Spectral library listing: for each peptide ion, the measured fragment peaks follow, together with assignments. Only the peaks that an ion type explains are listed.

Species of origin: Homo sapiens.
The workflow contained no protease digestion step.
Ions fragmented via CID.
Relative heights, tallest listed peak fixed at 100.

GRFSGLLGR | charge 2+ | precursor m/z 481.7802
158.093[11] y1-NH3, 175.119[15] y1, 197.103[38] b2-NH3, 214.130[22] b2, 215.114[16] y2-NH3, 232.141[13] y2
328.199[11] y3-NH3, 333.203[4] a3, 344.175[9] b3-NH3, 345.225[24] y3, 357.206[3] b7-H2O^2, 361.198[6] b3
431.204[3] b4-NH3, 444.756[29] y8-NH3^2, 448.231[5] b4, 453.271[8] y8^2, 458.311[10] y4, 472.774[33] precursor-H2O^2
473.272[36] precursor-NH3^2, 505.252[4] b5, 515.331[45] y5, 584.357[7] y6-H2O, 590.341[10] a6, 601.312[5] b6-NH3
602.362[76] y6, 618.335[41] b6, 703.426[16] a7, 731.420[59] b7, 749.431[100] y7, 788.440[43] b8
Match confidence: very high, 99%